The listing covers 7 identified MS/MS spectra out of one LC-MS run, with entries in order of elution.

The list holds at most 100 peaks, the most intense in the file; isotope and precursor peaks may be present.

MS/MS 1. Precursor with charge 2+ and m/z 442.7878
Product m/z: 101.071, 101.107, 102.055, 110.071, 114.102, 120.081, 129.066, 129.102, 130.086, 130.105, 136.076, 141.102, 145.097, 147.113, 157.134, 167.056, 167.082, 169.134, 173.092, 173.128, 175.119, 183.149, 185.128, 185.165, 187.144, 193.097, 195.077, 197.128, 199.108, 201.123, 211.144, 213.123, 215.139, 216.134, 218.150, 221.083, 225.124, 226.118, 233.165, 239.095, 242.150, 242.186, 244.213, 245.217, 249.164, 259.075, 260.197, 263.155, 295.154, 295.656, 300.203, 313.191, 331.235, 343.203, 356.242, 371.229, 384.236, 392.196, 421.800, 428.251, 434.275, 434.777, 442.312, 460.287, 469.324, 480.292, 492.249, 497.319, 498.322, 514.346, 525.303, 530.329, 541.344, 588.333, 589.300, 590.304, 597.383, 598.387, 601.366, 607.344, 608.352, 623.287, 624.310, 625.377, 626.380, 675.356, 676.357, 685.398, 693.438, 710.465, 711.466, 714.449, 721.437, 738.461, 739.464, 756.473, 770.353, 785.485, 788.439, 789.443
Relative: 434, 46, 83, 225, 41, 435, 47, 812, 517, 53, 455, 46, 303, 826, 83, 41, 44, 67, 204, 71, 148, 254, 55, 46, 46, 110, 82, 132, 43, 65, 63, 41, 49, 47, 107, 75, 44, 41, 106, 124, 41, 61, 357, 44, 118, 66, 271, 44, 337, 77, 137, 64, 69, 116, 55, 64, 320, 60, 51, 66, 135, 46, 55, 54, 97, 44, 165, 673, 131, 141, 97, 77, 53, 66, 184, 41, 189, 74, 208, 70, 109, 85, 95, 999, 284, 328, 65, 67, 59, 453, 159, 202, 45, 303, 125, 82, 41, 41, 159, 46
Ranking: {"RNLLQLK": "95%"}
Error: +0.8 ppm; Bond coverage: 4 of 6; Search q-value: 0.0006; Protein's organism: Entamoeba histolytica
Peak assignments:
- 147.11: y1
- 260.20: y2
- 384.24: b3
- 497.32: b4
- 249.16: b4^2+
- 625.38: b5
- 313.19: b5^2+
- 738.46: b6
- 129.10: y1-H2O
- 130.09: y1-NH3
- 242.19: y2-H2O
- 371.23: y3-NH3
- 480.29: b4-NH3
- 608.35: b5-NH3
- 721.44: b6-NH3
- 356.24: a3
- 469.32: a4
- 597.38: a5
- 710.47: a6
- 434.28: parent-NH3^2+
- 101.07: Imm-Q
- 101.11: Imm-K
- 130.11: y1-H2O isotope
- 434.78: parent-NH3^2+ isotope
- 498.32: b4 isotope
- 598.39: a5 isotope
- 626.38: b5 isotope
- 711.47: a6 isotope
- 739.46: b6 isotope
Another precursor seems to contribute: TALAQALAK (2+), giving b2 173.09, y2 218.15, y3 331.24, y5 530.33, y6 601.37, y7 714.45, y8 785.49

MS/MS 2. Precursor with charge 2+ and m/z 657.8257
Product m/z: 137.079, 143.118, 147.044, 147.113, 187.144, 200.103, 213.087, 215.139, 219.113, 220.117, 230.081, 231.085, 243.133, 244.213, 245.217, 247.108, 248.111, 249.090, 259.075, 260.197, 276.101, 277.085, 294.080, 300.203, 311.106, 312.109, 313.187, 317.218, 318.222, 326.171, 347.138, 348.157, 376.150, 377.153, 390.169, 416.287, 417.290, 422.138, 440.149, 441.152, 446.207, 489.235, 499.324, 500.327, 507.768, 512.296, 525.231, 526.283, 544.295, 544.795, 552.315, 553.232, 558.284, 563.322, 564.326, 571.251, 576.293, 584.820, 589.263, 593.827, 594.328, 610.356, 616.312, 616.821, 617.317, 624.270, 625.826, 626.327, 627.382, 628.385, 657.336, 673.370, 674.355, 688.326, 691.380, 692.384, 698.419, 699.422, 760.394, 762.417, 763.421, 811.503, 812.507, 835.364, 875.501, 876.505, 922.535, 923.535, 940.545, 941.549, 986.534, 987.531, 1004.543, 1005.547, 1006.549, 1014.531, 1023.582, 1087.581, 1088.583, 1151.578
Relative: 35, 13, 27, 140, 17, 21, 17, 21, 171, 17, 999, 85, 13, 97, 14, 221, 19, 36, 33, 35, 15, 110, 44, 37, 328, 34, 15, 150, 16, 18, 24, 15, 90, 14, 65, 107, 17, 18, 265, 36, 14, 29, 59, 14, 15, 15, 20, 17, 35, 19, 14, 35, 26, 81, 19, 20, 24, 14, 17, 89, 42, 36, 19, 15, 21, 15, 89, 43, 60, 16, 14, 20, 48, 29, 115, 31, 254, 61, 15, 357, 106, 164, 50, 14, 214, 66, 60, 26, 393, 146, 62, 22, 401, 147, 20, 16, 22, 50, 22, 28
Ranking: {"YM[Oxidation]ELAQM[Oxidation]VGLK": "99%"}
Error: +0.7 ppm; Bond coverage: 10 of 10; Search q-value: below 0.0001
Peak assignments:
- 147.11: y1
- 260.20: y2
- 317.22: y3
- 416.29: y4
- 563.32: y5
- 691.38: y6
- 762.42: y7
- 875.50: y8
- 1004.54: y9
- 1151.58: y10
- 576.29: y10^2+
- 311.11: b2
- 440.15: b3
- 553.23: b4
- 624.27: b5
- 499.32: y5-CH4SO
- 627.38: y6-CH4SO
- 674.36: y6-NH3
- 698.42: y7-CH4SO
- 811.50: y8-CH4SO
- 940.55: y9-CH4SO
- 986.53: y9-H2O
- 1087.58: y10-CH4SO
- 544.30: y10-CH4SO^2+
- 247.11: b2-CH4SO
- 376.15: b3-CH4SO
- 422.14: b3-H2O
- 489.24: b4-CH4SO
- 688.33: b6-CH4SO
- 835.36: b7-CH4SO
- 625.83: parent-CH4SO^2+
- 313.19: int. LAQ
- 347.14: int. AQM[Oxidation]
- 390.17: int. M[Oxidation]EL
- 446.21: int. AQM[Oxidation]V
- 248.11: b2-CH4SO isotope
- 312.11: b2 isotope
- 318.22: y3 isotope
- 377.15: b3-CH4SO isotope
- 417.29: y4 isotope
- 441.15: b3 isotope
- 500.33: y5-CH4SO isotope
- 544.80: y10-CH4SO^2+ isotope
- 564.33: y5 isotope
- 626.33: parent-CH4SO^2+ isotope
- 628.39: y6-CH4SO isotope
- 692.38: y6 isotope
- 699.42: y7-CH4SO isotope
- 763.42: y7 isotope
- 812.51: y8-CH4SO isotope
- 876.51: y8 isotope
- 941.55: y9-CH4SO isotope
- 987.53: y9-H2O isotope
- 1005.55: y9 isotope
- 1006.55: y9 2nd isotope
- 1088.58: y10-CH4SO isotope

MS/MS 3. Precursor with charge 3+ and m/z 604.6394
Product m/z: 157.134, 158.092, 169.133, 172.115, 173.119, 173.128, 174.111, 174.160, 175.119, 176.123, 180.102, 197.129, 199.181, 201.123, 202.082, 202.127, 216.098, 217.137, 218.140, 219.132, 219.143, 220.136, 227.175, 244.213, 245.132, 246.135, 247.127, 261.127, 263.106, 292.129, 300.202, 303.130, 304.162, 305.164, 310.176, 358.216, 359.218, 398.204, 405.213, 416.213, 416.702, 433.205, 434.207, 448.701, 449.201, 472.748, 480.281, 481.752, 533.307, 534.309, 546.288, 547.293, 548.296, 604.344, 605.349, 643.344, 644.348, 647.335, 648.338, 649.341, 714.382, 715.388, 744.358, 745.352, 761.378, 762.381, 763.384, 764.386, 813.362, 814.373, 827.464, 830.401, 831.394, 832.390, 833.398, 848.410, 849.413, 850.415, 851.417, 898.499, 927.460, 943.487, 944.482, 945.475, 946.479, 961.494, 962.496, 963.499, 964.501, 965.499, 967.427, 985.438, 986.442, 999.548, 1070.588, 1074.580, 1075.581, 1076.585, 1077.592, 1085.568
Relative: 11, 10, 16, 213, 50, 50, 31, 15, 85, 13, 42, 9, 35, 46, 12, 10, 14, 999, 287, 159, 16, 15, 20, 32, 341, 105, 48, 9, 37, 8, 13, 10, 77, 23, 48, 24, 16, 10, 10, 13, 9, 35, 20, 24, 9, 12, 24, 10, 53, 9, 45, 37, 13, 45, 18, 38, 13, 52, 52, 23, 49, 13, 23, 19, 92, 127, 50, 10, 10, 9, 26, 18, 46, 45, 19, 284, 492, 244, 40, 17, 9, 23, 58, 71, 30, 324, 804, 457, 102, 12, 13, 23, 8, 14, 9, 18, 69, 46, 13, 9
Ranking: {"LM[Oxidation]NEHTATALAYGIYK": "85%"}
Error: +2.2 ppm; Bond coverage: 9 of 15; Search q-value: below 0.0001; Protein's organism: Entamoeba histolytica
Peak assignments:
- 310.18: y2
- 480.28: y4
- 643.34: y5
- 714.38: y6
- 827.46: y7
- 898.50: y8
- 999.55: y9
- 1070.59: y10
- 261.13: b2
- 813.36: b7
- 985.44: b9
- 197.13: b2-CH4SO
- 448.70: b8-H2O^2+
- 967.43: b9-H2O
- 449.20: b8-H2O^2+ isotope
- 644.35: y5 isotope
- 715.39: y6 isotope
- 986.44: b9 isotope
Another precursor seems to contribute: MILSNTLEER (2+), giving y1 175.12, b2 245.13, y2 304.16, b3 358.22, y3 433.21, y4 546.29, y5 647.34, y6 761.38, y7 848.41, y8 961.49, y9 1074.58

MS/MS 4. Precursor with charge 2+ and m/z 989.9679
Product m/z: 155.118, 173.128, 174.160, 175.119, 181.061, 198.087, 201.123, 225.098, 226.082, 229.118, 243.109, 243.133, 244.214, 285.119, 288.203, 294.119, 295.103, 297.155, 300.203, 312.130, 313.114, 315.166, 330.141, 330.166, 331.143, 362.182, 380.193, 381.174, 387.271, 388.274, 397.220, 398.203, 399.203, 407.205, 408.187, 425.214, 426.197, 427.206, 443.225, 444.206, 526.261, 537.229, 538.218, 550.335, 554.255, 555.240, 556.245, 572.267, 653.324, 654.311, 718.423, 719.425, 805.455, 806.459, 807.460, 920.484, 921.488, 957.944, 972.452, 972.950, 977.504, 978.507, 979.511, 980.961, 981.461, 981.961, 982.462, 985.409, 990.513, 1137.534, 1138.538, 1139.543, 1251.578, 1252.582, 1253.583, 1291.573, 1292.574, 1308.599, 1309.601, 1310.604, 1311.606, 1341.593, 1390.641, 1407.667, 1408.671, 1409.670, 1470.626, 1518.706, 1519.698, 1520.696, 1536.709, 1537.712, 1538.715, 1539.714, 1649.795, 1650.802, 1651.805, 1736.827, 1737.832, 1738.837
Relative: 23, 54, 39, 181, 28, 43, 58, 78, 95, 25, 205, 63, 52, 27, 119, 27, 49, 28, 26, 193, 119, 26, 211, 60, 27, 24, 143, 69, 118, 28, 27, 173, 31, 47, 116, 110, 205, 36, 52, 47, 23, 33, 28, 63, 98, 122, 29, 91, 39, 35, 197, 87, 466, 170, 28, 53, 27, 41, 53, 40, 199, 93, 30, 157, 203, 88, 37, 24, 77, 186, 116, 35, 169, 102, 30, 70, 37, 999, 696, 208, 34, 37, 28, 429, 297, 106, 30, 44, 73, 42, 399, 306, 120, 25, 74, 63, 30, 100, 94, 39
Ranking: {"QNSIEVGNC[Carbamidomethyl]GDSPAYVIR": "99%"}
Error: -0.1 ppm; Bond coverage: 15 of 17; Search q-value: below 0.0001; Protein's organism: Entamoeba histolytica
Peak assignments:
- 175.12: y1
- 288.20: y2
- 387.27: y3
- 550.34: y4
- 718.42: y6
- 805.46: y7
- 920.48: y8
- 977.50: y9
- 1137.53: y10
- 1251.58: y11
- 1308.60: y12
- 1407.67: y13
- 1536.71: y14
- 1649.80: y15
- 1736.83: y16
- 243.11: b2
- 330.14: b3
- 443.23: b4
- 572.27: b5
- 1291.57: y12-NH3
- 1390.64: y13-NH3
- 1518.71: y14-H2O
- 225.10: b2-H2O
- 226.08: b2-NH3
- 312.13: b3-H2O
- 313.11: b3-NH3
- 425.21: b4-H2O
- 426.20: b4-NH3
- 554.26: b5-H2O
- 555.24: b5-NH3
- 653.32: b6-H2O
- 654.31: b6-NH3
- 985.41: b9-NH3
- 980.96: parent-H2O^2+
- 173.13: int. SI-CO
- 201.12: int. SI
- 229.12: int. EV
- 243.13: int. IE
- 297.16: int. NSI-H2O
- 315.17: int. NSI
- 330.17: int. SIE
- 444.21: int. NSIE
- 331.14: b3 isotope
- 388.27: y3 isotope
- 556.25: b5-NH3 isotope
- 719.43: y6 isotope
- 806.46: y7 isotope
- 807.46: y7 2nd isotope
- 921.49: y8 isotope
- 978.51: y9 isotope
- 979.51: y9 2nd isotope
- 981.46: parent-H2O^2+ isotope
- 981.96: parent-H2O^2+ 2nd isotope
- 982.46: parent-H2O^2+ 3rd isotope
- 1138.54: y10 isotope
- 1139.54: y10 2nd isotope
- 1252.58: y11 isotope
- 1253.58: y11 2nd isotope
- 1292.57: y12-NH3 isotope
- 1309.60: y12 isotope
- 1310.60: y12 2nd isotope
- 1311.61: y12 3rd isotope
- 1408.67: y13 isotope
- 1409.67: y13 2nd isotope
- 1519.70: y14-H2O isotope
- 1520.70: y14-H2O 2nd isotope
- 1537.71: y14 isotope
- 1538.72: y14 2nd isotope
- 1539.71: y14 3rd isotope
- 1650.80: y15 isotope
- 1651.81: y15 2nd isotope
- 1737.83: y16 isotope
- 1738.84: y16 2nd isotope

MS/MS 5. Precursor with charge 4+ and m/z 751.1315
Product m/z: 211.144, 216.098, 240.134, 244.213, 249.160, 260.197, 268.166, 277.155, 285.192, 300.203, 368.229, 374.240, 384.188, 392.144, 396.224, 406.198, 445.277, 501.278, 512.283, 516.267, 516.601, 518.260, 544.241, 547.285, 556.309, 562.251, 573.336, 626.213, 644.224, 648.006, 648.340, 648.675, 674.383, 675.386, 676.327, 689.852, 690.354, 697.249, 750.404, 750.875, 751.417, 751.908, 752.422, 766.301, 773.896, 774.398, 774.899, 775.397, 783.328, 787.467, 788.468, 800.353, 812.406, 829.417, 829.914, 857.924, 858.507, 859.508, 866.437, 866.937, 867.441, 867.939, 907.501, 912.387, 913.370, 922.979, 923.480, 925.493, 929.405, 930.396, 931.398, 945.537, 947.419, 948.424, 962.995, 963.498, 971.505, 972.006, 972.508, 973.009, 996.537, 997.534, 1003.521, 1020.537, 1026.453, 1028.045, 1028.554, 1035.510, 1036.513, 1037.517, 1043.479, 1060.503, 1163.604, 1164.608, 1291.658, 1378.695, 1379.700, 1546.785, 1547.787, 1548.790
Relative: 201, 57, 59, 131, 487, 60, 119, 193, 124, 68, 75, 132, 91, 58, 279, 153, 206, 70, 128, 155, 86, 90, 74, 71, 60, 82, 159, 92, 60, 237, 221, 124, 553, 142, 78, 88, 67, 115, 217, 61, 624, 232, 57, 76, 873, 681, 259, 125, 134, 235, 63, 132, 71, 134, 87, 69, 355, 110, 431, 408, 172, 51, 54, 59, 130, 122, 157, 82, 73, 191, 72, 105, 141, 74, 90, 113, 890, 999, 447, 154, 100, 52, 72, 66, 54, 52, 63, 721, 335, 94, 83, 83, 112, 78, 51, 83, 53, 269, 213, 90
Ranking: {"SLNNENAGFLPIGQPASQKPYVEEKDR": "99%"}
Error: +0.9 ppm; Bond coverage: 12 of 26; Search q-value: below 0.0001; Protein's organism: Entamoeba histolytica
Peak assignments:
- 547.29: y4
- 676.33: y5
- 1035.51: y8
- 518.26: y8^2+
- 1163.60: y9
- 1291.66: y10
- 1378.70: y11
- 689.85: y11^2+
- 1546.79: y13
- 773.90: y13^2+
- 516.27: y13^3+
- 866.44: y15^2+
- 922.98: y16^2+
- 971.51: y17^2+
- 648.01: y17^3+
- 1028.05: y18^2+
- 800.35: b8
- 947.42: b9
- 1060.50: b10
- 829.42: y14-NH3^2+
- 857.92: y15-NH3^2+
- 963.00: y17-NH3^2+
- 783.33: b8-NH3
- 929.41: b9-H2O
- 930.40: b9-NH3
- 1043.48: b10-NH3
- 211.14: int. LP
- 216.10: int. SQ
- 268.17: int. PIG
- 384.19: int. QPAS
- 396.22: int. PIGQ
- 512.28: int. PASQK
- 516.60: y13^3+ isotope
- 648.34: y17^3+ isotope
- 648.68: y17^3+ 2nd isotope
- 690.35: y11^2+ isotope
- 774.40: y13^2+ isotope
- 774.90: y13^2+ 2nd isotope
- 775.40: y13^2+ 3rd isotope
- 829.91: y14-NH3^2+ isotope
- 866.94: y15^2+ isotope
- 867.44: y15^2+ 2nd isotope
- 867.94: y15^2+ 3rd isotope
- 923.48: y16^2+ isotope
- 931.40: b9-NH3 isotope
- 948.42: b9 isotope
- 963.50: y17-NH3^2+ isotope
- 972.01: y17^2+ isotope
- 972.51: y17^2+ 2nd isotope
- 973.01: y17^2+ 3rd isotope
- 1028.55: y18^2+ isotope
- 1036.51: y8 isotope
- 1037.52: y8 2nd isotope
- 1164.61: y9 isotope
- 1379.70: y11 isotope
- 1547.79: y13 isotope
- 1548.79: y13 2nd isotope

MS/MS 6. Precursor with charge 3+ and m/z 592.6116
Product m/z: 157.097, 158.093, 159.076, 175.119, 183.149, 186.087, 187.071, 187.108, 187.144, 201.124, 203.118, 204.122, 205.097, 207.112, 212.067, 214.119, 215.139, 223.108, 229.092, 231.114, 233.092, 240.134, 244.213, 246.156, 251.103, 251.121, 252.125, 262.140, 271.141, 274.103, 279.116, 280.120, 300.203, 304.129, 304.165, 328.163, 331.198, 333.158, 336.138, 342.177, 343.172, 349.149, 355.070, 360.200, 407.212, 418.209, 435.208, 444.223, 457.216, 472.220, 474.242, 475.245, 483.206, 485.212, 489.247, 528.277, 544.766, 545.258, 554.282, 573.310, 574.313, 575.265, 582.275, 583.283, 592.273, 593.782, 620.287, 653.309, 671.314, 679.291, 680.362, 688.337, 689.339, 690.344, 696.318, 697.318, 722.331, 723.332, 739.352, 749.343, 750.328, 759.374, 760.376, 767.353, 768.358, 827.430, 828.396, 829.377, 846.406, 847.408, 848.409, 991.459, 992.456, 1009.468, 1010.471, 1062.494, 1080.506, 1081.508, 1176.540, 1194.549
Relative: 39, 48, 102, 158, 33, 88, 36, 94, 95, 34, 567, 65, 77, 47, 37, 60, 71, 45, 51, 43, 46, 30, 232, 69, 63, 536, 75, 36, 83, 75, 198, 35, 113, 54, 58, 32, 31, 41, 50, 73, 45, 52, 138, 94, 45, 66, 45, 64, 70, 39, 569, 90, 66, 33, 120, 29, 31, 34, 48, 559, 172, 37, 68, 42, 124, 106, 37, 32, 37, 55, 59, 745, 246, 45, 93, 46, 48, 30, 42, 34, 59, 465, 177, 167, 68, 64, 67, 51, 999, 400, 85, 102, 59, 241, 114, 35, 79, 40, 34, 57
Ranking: {"FMFGVNAYSADVNNAR": "99%"}
Error: +1.8 ppm; Bond coverage: 13 of 15; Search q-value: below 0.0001
Peak assignments:
- 175.12: y1
- 246.16: y2
- 360.20: y3
- 474.24: y4
- 573.31: y5
- 688.34: y6
- 759.37: y7
- 846.41: y8
- 1009.47: y9
- 1080.51: y10
- 1194.55: y11
- 279.12: b2
- 483.21: b4
- 582.28: b5
- 696.32: b6
- 767.35: b7
- 158.09: y1-NH3
- 343.17: y3-NH3
- 457.22: y4-NH3
- 671.31: y6-NH3
- 828.40: y8-H2O
- 829.38: y8-NH3
- 991.46: y9-H2O
- 1062.49: y10-H2O
- 1176.54: y11-H2O
- 679.29: b6-NH3
- 750.33: b7-NH3
- 251.12: a2
- 554.28: a5
- 157.10: int. GV
- 159.08: int. SA
- 186.09: int. NA
- 187.07: int. AD
- 205.10: int. FG
- 214.12: int. VN
- 223.11: int. YS-CO
- 229.09: int. NN
- 233.09: int. YS-H2O
- 251.10: int. YS
- 271.14: int. GVN
- 274.10: int. SAD
- 304.17: int. FGV
- 328.16: int. VNN
- 336.14: int. MFG
- 342.18: int. GVNA
- 349.15: int. NAY
- 418.21: int. FGVN
- 435.21: int. MFGV
- 252.13: a2 isotope
- 280.12: b2 isotope
- 475.25: y4 isotope
- 574.31: y5 isotope
- 583.28: b5 isotope
- 689.34: y6 isotope
- 690.34: y6 2nd isotope
- 697.32: b6 isotope
- 760.38: y7 isotope
- 768.36: b7 isotope
- 847.41: y8 isotope
- 848.41: y8 2nd isotope
- 992.46: y9-H2O isotope
- 1010.47: y9 isotope
- 1081.51: y10 isotope

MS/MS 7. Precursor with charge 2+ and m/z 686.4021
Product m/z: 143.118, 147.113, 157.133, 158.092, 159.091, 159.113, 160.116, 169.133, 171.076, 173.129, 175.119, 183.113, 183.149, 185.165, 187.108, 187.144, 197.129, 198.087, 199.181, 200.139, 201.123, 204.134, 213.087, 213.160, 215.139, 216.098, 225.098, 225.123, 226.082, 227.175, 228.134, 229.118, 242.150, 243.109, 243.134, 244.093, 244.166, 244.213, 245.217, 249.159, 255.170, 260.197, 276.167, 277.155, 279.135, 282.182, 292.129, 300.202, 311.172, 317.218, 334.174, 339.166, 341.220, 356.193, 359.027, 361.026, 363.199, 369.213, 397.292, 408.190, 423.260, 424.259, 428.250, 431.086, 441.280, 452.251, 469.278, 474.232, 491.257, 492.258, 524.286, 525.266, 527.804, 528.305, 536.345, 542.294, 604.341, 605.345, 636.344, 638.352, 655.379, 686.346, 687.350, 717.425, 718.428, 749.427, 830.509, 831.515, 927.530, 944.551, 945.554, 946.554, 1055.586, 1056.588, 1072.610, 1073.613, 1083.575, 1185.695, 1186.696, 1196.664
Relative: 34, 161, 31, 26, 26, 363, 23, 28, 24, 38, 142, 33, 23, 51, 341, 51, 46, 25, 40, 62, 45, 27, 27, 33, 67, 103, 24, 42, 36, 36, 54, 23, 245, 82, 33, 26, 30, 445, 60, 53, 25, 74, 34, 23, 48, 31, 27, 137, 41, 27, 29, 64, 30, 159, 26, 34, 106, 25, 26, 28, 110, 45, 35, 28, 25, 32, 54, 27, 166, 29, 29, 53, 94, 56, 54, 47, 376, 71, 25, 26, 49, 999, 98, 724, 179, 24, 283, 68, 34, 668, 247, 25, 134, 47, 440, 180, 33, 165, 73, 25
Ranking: {"SVIQNIIIQSTR": "99%"}
Error: +1.1 ppm; Bond coverage: 10 of 11; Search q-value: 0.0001; Protein's organism: Entamoeba histolytica
Peak assignments:
- 175.12: y1
- 276.17: y2
- 363.20: y3
- 491.26: y4
- 604.34: y5
- 717.43: y6
- 830.51: y7
- 944.55: y8
- 1072.61: y9
- 1185.70: y10
- 187.11: b2
- 428.25: b4
- 542.29: b5
- 655.38: b6
- 158.09: y1-NH3
- 474.23: y4-NH3
- 927.53: y8-NH3
- 1055.59: y9-NH3
- 527.80: y9-H2O^2+
- 282.18: b3-H2O
- 524.29: b5-H2O
- 525.27: b5-NH3
- 638.35: b6-NH3
- 159.11: a2
- 185.17: int. VI-CO
- 198.09: int. QS-H2O
- 199.18: int. II-CO
- 200.14: int. NI-CO
- 213.16: int. VI
- 216.10: int. QS
- 227.18: int. II
- 228.13: int. NI
- 242.15: int. IQ
- 243.11: int. QN
- 341.22: int. VIQ
- 356.19: int. IQN
- 469.28: int. IQNI
- 160.12: a2 isotope
- 492.26: y4 isotope
- 528.31: y9-H2O^2+ isotope
- 605.35: y5 isotope
- 718.43: y6 isotope
- 831.52: y7 isotope
- 945.55: y8 isotope
- 946.55: y8 2nd isotope
- 1056.59: y9-NH3 isotope
- 1073.61: y9 isotope
- 1186.70: y10 isotope

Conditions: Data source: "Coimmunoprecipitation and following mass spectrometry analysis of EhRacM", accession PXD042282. The sample comes from Entamoeba histolytica HM-1:IMSS. DSP crosslinking, anti-HA agarose immunoprecipitation, HA-peptide elution; SP3 cleanup, reduction/alkylation, on-bead trypsin digestion; nanoLC C18 reverse-phase, Orbitrap Fusion Lumos DDA with HCD; Mascot/Scaffold search. Sample conditions: strain: HM-1:IMSS; material: trophozoites; genotype: empty vector (pEhEx-HA mock); treatment: DSP crosslinking; medium: BIS medium; extract: anti-HA co-immunoprecipitation eluate. Proteins were cut into peptides with trypsin. The mass spectrometer was Orbitrap Fusion Lumos.